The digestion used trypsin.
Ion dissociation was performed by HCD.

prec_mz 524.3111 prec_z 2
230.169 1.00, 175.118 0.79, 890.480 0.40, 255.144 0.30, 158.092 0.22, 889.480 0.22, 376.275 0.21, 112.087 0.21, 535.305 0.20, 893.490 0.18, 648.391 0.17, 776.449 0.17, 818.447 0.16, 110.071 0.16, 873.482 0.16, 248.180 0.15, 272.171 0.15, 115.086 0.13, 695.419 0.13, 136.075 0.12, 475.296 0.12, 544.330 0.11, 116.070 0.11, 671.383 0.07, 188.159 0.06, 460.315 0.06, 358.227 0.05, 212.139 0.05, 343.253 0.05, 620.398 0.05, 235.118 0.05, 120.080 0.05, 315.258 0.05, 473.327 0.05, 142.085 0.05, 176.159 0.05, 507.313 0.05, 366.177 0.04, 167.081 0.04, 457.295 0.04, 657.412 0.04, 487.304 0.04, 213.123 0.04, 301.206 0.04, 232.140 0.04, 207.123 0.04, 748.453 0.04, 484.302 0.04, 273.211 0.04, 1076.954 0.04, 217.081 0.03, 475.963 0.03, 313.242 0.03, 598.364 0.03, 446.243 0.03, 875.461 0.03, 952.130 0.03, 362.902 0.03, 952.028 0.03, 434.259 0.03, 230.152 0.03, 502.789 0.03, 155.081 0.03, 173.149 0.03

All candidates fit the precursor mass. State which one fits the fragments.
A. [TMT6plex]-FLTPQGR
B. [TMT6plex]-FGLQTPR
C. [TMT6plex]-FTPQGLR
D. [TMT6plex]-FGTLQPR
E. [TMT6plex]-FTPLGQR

D, namely [TMT6plex]-FGTLQPR. b and y ions matched in the spectrum: 3 for A, 5 for B, 2 for C, 7 for D and 2 for E.

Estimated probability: 98%
Matched peaks: 112.087 immonium R-NH3, 120.080 immonium F, 158.092 y1-NH3, 175.118 y1, 230.169 tag ion, 255.144 y2-NH3, 272.171 y2, 434.259 b2, 507.313 a3, 535.305 b3, 620.398 a4, 648.391 b4, 671.383 y6, 748.453 a5, 776.449 b5